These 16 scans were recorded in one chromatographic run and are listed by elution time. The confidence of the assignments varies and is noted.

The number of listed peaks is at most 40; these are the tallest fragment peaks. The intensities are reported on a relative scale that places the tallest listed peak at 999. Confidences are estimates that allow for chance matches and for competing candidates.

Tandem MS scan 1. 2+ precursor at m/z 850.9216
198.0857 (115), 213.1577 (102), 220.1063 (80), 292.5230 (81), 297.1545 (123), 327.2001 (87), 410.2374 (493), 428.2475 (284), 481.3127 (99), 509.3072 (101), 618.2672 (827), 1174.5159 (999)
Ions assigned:
618.2672	y6
1174.5159	y12
213.1577	b2
327.2001	b3
428.2475	b4
410.2374	b4-H2O
509.3072	b5-H2O
First choice: LVNTVPSATAEPGDSDK - 90%
Elemental formula: C71H117N19O29
Calculated mass: 1699.8265 Da
Bond coverage: 5 of 16
Protein: Probable cysteine--tRNA ligase, mitochondrial (Cars2, Q8BYM8)
Protein positions: 192-208
Stretches of unproven order: L1-V2, P6-E11, P12-K17

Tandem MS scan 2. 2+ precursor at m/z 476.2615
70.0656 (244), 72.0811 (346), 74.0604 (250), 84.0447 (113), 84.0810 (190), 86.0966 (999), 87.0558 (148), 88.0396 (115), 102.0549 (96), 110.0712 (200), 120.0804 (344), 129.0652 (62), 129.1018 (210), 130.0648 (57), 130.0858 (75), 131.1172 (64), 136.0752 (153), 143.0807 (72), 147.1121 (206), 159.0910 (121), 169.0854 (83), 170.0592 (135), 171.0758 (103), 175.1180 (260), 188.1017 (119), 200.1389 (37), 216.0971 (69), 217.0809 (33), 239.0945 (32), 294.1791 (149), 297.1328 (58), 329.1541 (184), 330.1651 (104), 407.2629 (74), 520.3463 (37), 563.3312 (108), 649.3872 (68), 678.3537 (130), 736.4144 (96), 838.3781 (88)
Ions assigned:
147.1121	y1
294.1791	y2
407.2629	y3
520.3463	y4
649.3872	y5
736.4144	y6
216.0971	b2
129.1018	y1-H2O
130.0858	y1-NH3
87.0558	a1
188.1017	a2
330.1651	internal SEL
74.0604	immonium T
84.0447	immonium E-H2O
84.0810	immonium K-NH3
86.0966	immonium L/I
102.0549	immonium E
120.0804	immonium F
First choice: NTSELLFK - 99%
Elemental formula: C43H70N10O14
Calculated mass: 950.5073 Da
Bond coverage: 6 of 7
Protein: Oxidoreductase NAD-binding domain-containing protein 1 (Oxnad1, Q8VE38)
Protein positions: 217-224
Stretches of unproven order: N1-T2

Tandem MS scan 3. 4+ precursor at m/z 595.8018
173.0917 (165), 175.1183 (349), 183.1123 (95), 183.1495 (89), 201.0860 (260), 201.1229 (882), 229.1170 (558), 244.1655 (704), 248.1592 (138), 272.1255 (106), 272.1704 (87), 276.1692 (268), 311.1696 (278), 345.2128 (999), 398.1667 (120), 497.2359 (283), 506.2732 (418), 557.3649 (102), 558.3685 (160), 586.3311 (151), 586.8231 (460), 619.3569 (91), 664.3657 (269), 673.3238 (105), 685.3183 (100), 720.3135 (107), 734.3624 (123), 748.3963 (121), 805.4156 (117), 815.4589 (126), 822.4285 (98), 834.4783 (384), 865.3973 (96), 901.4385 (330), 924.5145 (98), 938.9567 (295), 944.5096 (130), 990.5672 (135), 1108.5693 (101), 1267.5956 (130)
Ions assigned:
248.1592	y2
345.2128	y3
815.4589	y7
944.5096	y8
1267.5956	y10
938.9567	y16++
229.1170	b2
901.4385	b8
201.1229	a2
398.1667	internal PGDQ
497.2359	internal PGDQV
First choice: VEFKPGDQVIC(+57.02)YEENKVPTK - 90%
Elemental formula: C106H166N26O34S
Calculated mass: 2379.1780 Da
Bond coverage: 8 of 19
Protein: Translation initiation factor IF-2, mitochondrial (Mtif2, Q91YJ5)
Protein positions: 701-720
Stretches of unproven order: V1-E2, F3-K4, P5-Q8, V9-I10, C11-Y12, E14-V17, T19-K20

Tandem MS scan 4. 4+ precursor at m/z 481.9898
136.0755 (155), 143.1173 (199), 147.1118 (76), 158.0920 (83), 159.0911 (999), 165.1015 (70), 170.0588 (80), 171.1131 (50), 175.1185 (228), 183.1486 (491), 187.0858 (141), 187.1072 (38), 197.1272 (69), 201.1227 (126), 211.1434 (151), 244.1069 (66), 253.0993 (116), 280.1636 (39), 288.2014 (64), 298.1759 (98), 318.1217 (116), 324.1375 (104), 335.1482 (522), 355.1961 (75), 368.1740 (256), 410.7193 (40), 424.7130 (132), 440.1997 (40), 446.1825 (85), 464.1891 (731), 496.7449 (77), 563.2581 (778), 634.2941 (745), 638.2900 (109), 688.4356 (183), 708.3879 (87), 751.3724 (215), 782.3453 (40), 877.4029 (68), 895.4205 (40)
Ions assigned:
175.1185	y1
335.1482	y2
464.1891	y3
563.2581	y4
634.2941	y5
877.4029	y7
638.2900	b5
751.3724	b6
424.7130	b7++
158.0920	y1-NH3
318.1217	y2-NH3
446.1825	y3-H2O
143.1173	internal AV-CO
171.1131	internal AV
183.1486	internal IP-CO
201.1227	internal IS
211.1434	internal IP
244.1069	internal GW
280.1636	internal PIS-H2O
298.1759	internal PIS
355.1961	internal PISG
159.0911	immonium W
First choice: HKQEDIPISGWAVEC(+57.02)R - 99%
Elemental formula: C83H129N25O26S
Calculated mass: 1923.9261 Da
Bond coverage: 9 of 15
Protein: Propionyl-CoA carboxylase alpha chain, mitochondrial (Pcca, Q91ZA3)
Protein positions: 380-395
Stretches of unproven order: H1-D5, I8-S9, G10-W11

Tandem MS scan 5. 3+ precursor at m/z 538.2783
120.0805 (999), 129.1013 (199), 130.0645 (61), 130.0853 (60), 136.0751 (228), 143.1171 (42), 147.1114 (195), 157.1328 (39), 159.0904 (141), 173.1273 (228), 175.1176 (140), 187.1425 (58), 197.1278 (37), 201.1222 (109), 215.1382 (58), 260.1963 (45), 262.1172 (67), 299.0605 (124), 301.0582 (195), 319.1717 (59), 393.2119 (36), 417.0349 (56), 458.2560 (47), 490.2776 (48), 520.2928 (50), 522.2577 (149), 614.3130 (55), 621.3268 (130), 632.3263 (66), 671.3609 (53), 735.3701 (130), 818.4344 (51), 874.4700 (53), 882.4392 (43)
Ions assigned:
147.1114	y1
393.2119	y3
522.2577	y4
621.3268	y5
735.3701	y6
882.4392	y7
458.2560	b4
632.3263	b6
129.1013	y1-H2O
130.0853	y1-NH3
818.4344	y7-CH4SO
614.3130	b6-H2O
173.1273	internal LS-CO
187.1425	internal TL-CO
197.1278	internal TL-H2O
201.1222	internal LS
215.1382	internal TL
262.1172	internal FN
120.0805	immonium F
First choice: DKTLSSVFNVEM(+15.99)VK - 99%
Elemental formula: C70H117N17O24S
Calculated mass: 1611.8178 Da
Bond coverage: 8 of 13
Protein: ATP synthase mitochondrial F1 complex assembly factor 1 (Atpaf1, Q811I0)
Protein positions: 137-150
Stretches of unproven order: D1-L4, M12-V13

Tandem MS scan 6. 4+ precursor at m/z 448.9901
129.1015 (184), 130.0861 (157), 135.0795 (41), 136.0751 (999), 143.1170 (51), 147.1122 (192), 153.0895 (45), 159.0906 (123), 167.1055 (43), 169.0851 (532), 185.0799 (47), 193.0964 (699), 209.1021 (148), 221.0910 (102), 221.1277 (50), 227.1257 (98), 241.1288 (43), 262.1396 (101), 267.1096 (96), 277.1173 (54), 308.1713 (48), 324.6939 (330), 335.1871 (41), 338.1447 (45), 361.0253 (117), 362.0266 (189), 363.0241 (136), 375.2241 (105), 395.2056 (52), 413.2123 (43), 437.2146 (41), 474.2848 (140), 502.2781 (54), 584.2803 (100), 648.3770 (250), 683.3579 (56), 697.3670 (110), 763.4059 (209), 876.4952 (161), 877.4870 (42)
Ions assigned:
147.1122	y1
648.3770	y5
324.6939	y5++
763.4059	y6
876.4952	y7
221.0910	b2
129.1015	y1-H2O
130.0861	y1-NH3
193.0964	a2
209.1021	internal AH
267.1096	internal HE
277.1173	internal EF
308.1713	internal VAH
338.1447	internal AHE
437.2146	internal VAHE
502.2781	internal TRPF
136.0751	immonium Y
First choice: GYVAHEFILDTRPFK - 90%
Elemental formula: C85H125N21O22
Calculated mass: 1791.9308 Da
Bond coverage: 5 of 14
Protein: Glycine dehydrogenase (decarboxylating), mitochondrial (Gldc, Q91W43)
Protein positions: 862-876
Stretches of unproven order: G1-Y2, V3-I8, T11-F14

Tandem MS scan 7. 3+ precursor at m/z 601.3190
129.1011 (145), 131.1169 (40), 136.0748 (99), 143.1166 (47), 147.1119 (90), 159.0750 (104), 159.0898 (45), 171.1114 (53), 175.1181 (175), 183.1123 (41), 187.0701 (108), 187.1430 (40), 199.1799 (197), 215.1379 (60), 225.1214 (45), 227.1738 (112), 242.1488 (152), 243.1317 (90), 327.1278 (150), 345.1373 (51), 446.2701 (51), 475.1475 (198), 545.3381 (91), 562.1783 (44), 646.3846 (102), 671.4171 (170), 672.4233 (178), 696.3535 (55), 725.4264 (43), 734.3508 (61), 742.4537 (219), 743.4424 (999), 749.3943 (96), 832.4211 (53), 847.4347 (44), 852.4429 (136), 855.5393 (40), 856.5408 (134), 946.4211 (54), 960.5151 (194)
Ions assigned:
175.1181	y1
446.2701	y4
545.3381	y5
646.3846	y6
743.4424	y7
227.1738	b2
946.4211	b9
725.4264	y7-H2O
199.1799	a2
159.0750	internal AS
475.1475	internal PDM(+15.99)D
First choice: IIASSPDM(+15.99)DLPTVSALR - 90%
Elemental formula: C77H132N20O27S
Calculated mass: 1800.9292 Da
Bond coverage: 7 of 16
Protein: Pyrroline-5-carboxylate reductase 2 (Pycr2, Q922Q4)
Protein positions: 30-46
Stretches of unproven order: A3-D9, S14-L16

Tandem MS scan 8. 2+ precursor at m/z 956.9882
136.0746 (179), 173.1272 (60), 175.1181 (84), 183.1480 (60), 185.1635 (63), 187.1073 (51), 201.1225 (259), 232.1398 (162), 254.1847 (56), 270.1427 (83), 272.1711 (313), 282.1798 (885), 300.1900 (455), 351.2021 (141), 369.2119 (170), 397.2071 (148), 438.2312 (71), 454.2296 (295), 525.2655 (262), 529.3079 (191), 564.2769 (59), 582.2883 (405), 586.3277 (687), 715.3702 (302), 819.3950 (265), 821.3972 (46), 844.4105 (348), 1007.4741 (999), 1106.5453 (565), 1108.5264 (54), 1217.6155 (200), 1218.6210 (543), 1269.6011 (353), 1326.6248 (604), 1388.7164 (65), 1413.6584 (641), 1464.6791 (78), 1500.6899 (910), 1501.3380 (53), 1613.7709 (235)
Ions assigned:
175.1181	y1
232.1398	y2
529.3079	y5
586.3277	y6
715.3702	y7
844.4105	y8
1007.4741	y9
1106.5453	y10
1269.6011	y11
1326.6248	y12
1413.6584	y13
1500.6899	y14
1613.7709	y15
201.1225	b2
300.1900	b3
282.1798	b3-H2O
173.1272	a2
187.1073	internal SV
136.0746	immonium Y
First choice: LSVLSSGYVYEEGPSLGR - 99%
Elemental formula: C85H133N21O29
Calculated mass: 1911.9578 Da
Bond coverage: 14 of 17
Protein: Biotin--protein ligase (Hlcs, Q920N2)
Protein positions: 281-298
Stretches of unproven order: L1-S2, P14-L16

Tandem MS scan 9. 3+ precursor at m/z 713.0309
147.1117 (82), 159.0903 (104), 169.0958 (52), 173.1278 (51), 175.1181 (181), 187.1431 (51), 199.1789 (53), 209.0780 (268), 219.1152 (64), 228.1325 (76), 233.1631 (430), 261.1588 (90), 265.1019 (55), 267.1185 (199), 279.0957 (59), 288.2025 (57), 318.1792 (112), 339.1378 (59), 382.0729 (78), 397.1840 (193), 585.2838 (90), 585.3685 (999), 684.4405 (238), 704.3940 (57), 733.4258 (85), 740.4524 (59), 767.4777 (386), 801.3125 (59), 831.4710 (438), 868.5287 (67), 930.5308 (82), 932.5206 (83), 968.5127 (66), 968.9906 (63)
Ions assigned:
175.1181	y1
288.2025	y2
585.3685	y5
684.4405	y6
831.4710	y7
930.5308	y8
261.1588	b2
318.1792	b3
767.4777	y7-CH4SO
233.1631	a2
228.1325	internal GAV
First choice: FIGAVNNM(+15.99)DQTVM(+15.99)VPSLLR - 90%
Elemental formula: C92H153N25O29S2
Calculated mass: 2136.0707 Da
Bond coverage: 8 of 18
Protein: Mid1-interacting protein 1 (Mid1ip1, Q9CQ20)
Protein positions: 21-39
Stretches of unproven order: F1-I2, A4-T11, P15-L17

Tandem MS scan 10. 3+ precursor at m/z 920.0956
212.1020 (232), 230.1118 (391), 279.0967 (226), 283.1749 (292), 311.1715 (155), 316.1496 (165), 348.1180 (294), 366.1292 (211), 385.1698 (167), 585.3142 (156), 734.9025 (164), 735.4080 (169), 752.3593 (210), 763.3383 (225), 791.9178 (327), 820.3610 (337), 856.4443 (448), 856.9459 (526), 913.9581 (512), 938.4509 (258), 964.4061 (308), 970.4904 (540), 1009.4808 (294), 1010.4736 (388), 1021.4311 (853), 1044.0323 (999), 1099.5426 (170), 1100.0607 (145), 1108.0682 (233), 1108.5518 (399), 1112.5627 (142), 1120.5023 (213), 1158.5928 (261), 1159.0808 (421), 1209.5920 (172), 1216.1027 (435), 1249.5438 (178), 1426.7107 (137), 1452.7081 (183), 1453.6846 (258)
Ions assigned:
763.3383	y6
820.3610	y7
964.4061	y9
1021.4311	y10
1120.5023	y11
1249.5438	y12
First choice: DVPLSEPEIDEVSVEVGGSGGC(+57.02)LEER - 60%

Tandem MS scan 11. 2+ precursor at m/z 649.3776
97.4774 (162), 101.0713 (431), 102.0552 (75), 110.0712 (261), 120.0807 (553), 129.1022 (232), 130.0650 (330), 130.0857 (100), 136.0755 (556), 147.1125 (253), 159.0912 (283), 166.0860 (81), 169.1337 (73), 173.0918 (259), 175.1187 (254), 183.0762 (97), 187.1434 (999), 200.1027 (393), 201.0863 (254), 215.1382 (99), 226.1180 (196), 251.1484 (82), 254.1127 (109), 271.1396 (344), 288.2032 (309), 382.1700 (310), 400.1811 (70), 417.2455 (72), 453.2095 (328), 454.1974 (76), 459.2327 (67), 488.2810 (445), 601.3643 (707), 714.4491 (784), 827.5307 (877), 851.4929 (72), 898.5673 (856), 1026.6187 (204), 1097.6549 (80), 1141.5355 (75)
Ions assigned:
175.1187	y1
288.2032	y2
417.2455	y3
488.2810	y4
601.3643	y5
714.4491	y6
827.5307	y7
898.5673	y8
1026.6187	y9
1097.6549	y10
201.0863	b2
400.1811	b4
183.0762	b2-H2O
254.1127	b3-H2O
382.1700	b4-H2O
453.2095	b5-H2O
102.0552	a1
173.0918	a2
200.1027	internal AQ
271.1396	internal AAQ
101.0713	immonium Q
First choice: EAAQALLLAELR - 99%
Elemental formula: C57H100N16O18
Calculated mass: 1296.7402 Da
Bond coverage: 10 of 11
Protein: WD repeat-containing protein 7 (Wdr7, Q920I9)
Protein positions: 1024-1035
Stretches of unproven order: E1-A2

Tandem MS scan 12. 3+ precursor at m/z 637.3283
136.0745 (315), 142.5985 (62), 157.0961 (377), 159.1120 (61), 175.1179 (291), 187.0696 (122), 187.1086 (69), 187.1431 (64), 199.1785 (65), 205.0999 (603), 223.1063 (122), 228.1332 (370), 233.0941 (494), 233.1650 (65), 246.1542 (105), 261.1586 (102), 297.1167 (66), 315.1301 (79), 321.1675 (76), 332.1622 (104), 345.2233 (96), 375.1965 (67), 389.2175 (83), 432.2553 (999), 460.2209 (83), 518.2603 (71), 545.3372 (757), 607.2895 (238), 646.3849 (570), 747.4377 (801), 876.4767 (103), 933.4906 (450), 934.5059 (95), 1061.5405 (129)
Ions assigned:
175.1179	y1
246.1542	y2
345.2233	y3
432.2553	y4
545.3372	y5
646.3849	y6
747.4377	y7
876.4767	y8
933.4906	y9
1061.5405	y10
233.0941	b2
332.1622	b3
460.2209	b4
607.2895	b5
205.0999	a2
159.1120	internal SV-CO
187.0696	internal GE
187.1086	internal SV
228.1332	internal VQ
233.1650	internal FL-CO
261.1586	internal FL
297.1167	internal EQG-H2O
315.1301	internal EQG
389.2175	internal QFL
518.2603	internal QFLE
First choice: TMVQFLEQGETTLSVAR - 99%
Elemental formula: C82H136N22O28S
Calculated mass: 1908.9615 Da
Bond coverage: 14 of 16
Protein: Oxaloacetate tautomerase Fahd2a, mitochondrial (Fahd2a, Q3TC72)
Protein positions: 65-81
Stretches of unproven order: T1-M2, L6-E7

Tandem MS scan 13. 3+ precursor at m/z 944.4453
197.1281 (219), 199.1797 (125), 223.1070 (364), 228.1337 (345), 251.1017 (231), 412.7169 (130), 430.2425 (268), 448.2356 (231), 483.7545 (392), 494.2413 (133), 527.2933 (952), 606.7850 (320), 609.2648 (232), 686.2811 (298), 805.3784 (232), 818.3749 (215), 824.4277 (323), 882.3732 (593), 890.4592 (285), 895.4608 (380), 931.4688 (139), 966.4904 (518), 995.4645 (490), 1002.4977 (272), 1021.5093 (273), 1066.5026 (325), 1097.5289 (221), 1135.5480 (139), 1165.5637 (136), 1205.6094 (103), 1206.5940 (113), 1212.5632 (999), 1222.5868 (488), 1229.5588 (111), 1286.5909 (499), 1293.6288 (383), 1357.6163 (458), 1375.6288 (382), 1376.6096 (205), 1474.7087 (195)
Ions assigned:
494.2413	y4
609.2648	y5
882.3732	y7
995.4645	y8
1066.5026	y9
1229.5588	y10
1286.5909	y11
1357.6163	y12
527.2933	b5
824.4277	b8
412.7169	b8++
895.4608	b9
448.2356	b9++
966.4904	b10
483.7545	b10++
1097.5289	b11
1212.5632	b12
606.7850	b12++
1375.6288	b13
1474.7087	b14
430.2425	y4-CH4SO
931.4688	y8-CH4SO
1002.4977	y9-CH4SO
1165.5637	y10-CH4SO
1222.5868	y11-CH4SO
1293.6288	y12-CH4SO
228.1337	internal VAG
First choice: RGEAIPEAAAMDYVAGYALC(+57.02)LDM(+15.99)TAR - 99%
Elemental formula: C120H191N33O40S3
Calculated mass: 2830.3088 Da
Bond coverage: 15 of 25
Protein: Oxaloacetate tautomerase FAHD1, mitochondrial (Fahd1, Q8R0F8)
Protein positions: 78-103
Stretches of unproven order: R1-I5, P6-A8, C20-L21, M23-R26

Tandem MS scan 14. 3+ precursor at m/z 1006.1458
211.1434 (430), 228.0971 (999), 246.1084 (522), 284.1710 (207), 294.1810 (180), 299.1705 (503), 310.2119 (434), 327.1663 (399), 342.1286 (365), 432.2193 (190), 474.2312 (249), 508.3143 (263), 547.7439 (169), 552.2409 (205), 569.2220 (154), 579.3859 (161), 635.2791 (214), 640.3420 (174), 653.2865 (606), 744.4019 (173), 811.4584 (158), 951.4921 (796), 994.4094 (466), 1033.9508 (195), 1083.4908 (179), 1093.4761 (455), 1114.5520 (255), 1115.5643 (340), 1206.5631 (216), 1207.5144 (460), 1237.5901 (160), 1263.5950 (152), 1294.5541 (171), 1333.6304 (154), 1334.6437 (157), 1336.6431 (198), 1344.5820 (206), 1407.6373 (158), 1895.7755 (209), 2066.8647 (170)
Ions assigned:
284.1710	y2
1294.5541	y10
1407.6373	y11
1895.7755	y16
1237.5901	y22++
1336.6431	y24++
246.1084	b3
640.3420	b7
228.0971	b3-H2O
327.1663	b4-H2O
299.1705	internal GLGA
310.2119	internal PLV
508.3143	internal PTPLV
579.3859	internal PLVVGL
First choice: SGTVPTPLVVGLGAAC(+57.02)ELAQQEM(+15.99)EYDHK - 90%
Elemental formula: C129H206N34O45S2
Calculated mass: 3015.4318 Da
Bond coverage: 8 of 27
Protein: Cysteine desulfurase (Nfs1, Q9Z1J3)
Protein positions: 295-322
Stretches of unproven order: S1-T3, P5-T6, L8-L12, G13-E17, A19-D26, H27-K28

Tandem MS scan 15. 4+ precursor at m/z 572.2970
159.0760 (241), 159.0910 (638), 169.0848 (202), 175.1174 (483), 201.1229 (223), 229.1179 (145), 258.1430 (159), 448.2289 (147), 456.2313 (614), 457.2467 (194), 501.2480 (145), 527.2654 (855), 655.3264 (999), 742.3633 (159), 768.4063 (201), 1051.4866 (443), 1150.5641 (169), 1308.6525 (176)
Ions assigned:
175.1174	y1
456.2313	y4
527.2654	y5
655.3264	y6
768.4063	y7
159.0760	b2
258.1430	b3
201.1229	internal DL-CO
229.1179	internal DL
First choice: TGVFYLFHDLDPLLQASGHR - 90%
Elemental formula: C106H156N28O29
Calculated mass: 2285.1593 Da
Bond coverage: 7 of 19
Protein: NAD(P)H pyrophosphatase NUDT13, mitochondrial (Nudt13, Q8JZU0)
Protein positions: 46-65
Stretches of unproven order: T1-G2, F4-L13, S17-H19

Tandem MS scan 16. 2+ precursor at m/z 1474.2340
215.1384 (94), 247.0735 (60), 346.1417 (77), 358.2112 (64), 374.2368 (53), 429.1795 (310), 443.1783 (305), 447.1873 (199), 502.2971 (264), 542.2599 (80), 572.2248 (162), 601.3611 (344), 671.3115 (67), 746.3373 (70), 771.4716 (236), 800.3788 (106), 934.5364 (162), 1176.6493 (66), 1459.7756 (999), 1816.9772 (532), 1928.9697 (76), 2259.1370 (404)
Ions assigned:
374.2368	y3
502.2971	y5
601.3611	y6
771.4716	y8
934.5364	y9
1176.6493	y11
1459.7756	y14
1816.9772	y17
2259.1370	y21
247.0735	b2
346.1417	b3
447.1873	b4
1928.9697	y18-NH3
429.1795	b4-H2O
542.2599	b5-H2O
671.3115	b6-H2O
215.1384	internal TI
358.2112	internal PLF
443.1783	internal EPSE
First choice: MDVTIEPSEEPLFPADELYGIVGANLK - 90%
Elemental formula: C133H207N29O44S
Calculated mass: 2946.4572 Da
Bond coverage: 12 of 26
Protein: Methylcrotonoyl-CoA carboxylase beta chain, mitochondrial (Mccc2, Q3ULD5)
Protein positions: 300-326
Stretches of unproven order: M1-D2, I5-E6, P7-E10, P11-F13, P14-D16, E17-L18, G20-I21, G23-A24, N25-K27

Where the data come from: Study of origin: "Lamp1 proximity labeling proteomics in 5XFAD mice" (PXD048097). The sample analysed here came from Mus musculus. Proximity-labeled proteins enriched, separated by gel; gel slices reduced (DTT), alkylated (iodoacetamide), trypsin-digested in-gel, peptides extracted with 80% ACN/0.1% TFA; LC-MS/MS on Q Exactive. Enzyme: trypsin. Recorded with HCD fragmentation (instrument: Q Exactive).